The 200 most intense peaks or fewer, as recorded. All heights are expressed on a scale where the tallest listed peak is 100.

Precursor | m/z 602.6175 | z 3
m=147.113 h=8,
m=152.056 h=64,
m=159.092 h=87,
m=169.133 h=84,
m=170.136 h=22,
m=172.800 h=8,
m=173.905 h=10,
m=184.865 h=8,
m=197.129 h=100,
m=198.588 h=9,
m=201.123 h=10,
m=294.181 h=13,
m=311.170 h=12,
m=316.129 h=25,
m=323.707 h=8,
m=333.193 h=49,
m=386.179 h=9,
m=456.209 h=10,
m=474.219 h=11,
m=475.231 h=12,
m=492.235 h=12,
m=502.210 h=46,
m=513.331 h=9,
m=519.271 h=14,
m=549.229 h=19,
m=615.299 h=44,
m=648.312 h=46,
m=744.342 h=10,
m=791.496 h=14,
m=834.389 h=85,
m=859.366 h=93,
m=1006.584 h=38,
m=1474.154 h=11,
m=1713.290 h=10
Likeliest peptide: KEEDIEDIWEWWK (confidence 99%)
PTMs: none
Theoretical neutral mass: 1804.8308 Da
Share of listed intensity explained: 51%
Bonds covered: 9 of 12
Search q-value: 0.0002
Source protein: DNA topoisomerase 1 (top-1, O17966)
Protein positions: 237-249
Organism: Caenorhabditis elegans
Interpreted peaks:
m/z 147.113: y1
m/z 159.092: imm W
m/z 316.129: int. WE
m/z 333.193: y2
m/z 474.219: a4
m/z 502.210: b4
m/z 519.271: y3
m/z 615.299: b5
m/z 648.312: y4
m/z 744.342: b6
m/z 834.389: y5
m/z 859.366: b7

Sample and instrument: The sample is from Caenorhabditis elegans. Experimental condition: material: whole worm lysate, RNA bait pulldown; time: gravid adult; medium: NGM plates with E. coli HB101. The sample was digested using trypsin. Which instrument? Q Exactive. Peaks come from MaxQuant's processed lists, in which most multiply charged fragments are given as 1+.